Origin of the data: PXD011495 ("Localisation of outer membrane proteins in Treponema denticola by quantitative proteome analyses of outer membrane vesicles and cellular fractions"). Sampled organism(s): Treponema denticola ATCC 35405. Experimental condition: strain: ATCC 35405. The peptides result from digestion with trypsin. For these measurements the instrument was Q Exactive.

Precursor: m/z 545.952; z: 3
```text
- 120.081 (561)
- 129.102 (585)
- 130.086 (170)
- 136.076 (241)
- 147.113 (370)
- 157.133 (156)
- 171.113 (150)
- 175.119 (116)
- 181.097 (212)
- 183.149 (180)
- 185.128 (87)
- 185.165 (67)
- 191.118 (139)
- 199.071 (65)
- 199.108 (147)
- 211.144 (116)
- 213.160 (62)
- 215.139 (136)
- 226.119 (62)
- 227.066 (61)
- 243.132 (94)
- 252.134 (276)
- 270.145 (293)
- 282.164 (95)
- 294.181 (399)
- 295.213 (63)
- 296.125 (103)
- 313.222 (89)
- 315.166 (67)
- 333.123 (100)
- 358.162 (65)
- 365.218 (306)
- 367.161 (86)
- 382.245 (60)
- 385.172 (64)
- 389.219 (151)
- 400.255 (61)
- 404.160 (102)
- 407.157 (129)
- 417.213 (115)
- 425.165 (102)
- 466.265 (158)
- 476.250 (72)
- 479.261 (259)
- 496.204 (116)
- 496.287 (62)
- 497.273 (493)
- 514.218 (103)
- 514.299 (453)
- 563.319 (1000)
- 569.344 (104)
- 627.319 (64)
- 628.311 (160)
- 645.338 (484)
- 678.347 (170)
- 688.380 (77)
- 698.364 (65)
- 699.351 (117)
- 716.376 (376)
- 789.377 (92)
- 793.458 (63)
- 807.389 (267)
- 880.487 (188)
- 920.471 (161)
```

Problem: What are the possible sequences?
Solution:
1) KALSNMAIEDPTAFK: 0.99

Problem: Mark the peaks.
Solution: 147.113 y_1+, 294.181 y_2+, 365.218 y_3+, 466.265 y_4+, 563.319 y_5+, 282.164 y_5++, 678.347 y_6+, 807.389 y_7+, 920.471 y_8+, 313.222 b_3+, 400.255 b_4+, 514.299 b_5+, 645.338 b_6+, 716.376 b_7+, 129.102 y_1-H2O+, 130.086 y_1-NH3+, 789.377 y_7-H2O+, 295.213 b_3-H2O+, 382.245 b_4-H2O+, 496.287 b_5-H2O+, 497.273 b_5-NH3+, 628.311 b_6-NH3+, 698.364 b_7-H2O+, 699.351 b_7-NH3+, 688.380 a_7+, 157.133 int(AL-CO), 171.113 int(PT-CO), 181.097 int(PT-H2O), 185.128 int(AL), 199.108 int(PT), 215.139 int(IE-CO), 243.132 int(IE), 252.134 int(PTA-H2O), 270.145 int(PTA), 315.166 int(LSN), 333.123 int(SNM), 358.162 int(IED), 385.172 int(DPTA), 404.160 int(SNMA), 417.213 int(PTAF), 120.081 imm. F

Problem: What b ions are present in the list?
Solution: b3, b4, b5, b6 and b7.

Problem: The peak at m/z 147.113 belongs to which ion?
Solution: That peak, m/z 147.113, is y_1+: the last residue (K), charge 1+.